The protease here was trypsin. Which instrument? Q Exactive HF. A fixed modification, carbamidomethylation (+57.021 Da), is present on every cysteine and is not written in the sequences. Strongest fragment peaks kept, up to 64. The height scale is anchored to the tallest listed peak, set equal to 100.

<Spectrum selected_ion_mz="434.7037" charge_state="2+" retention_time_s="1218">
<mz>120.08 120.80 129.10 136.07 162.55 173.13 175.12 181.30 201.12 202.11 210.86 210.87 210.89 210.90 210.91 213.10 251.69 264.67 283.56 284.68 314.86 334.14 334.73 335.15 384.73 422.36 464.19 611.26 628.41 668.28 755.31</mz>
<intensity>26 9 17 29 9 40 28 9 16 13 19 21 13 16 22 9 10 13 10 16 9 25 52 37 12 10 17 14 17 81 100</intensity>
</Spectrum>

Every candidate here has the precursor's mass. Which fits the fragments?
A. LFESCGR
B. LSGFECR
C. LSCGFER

Best fit: B
The number of matched b and y ions is 2 for A, 7 for B and 4 for C.

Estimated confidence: confident, 98%
Explained peaks:
| m/z | ion |
|---|---|
| 120.08 | imm. F |
| 173.13 | a2+ |
| 175.12 | y1+ |
| 201.12 | b2+ |
| 334.14 | internal GFE |
| 335.15 | y2+ |
| 464.19 | y3+ |
| 611.26 | y4+ |
| 668.28 | y5+ |
| 755.31 | y6+ |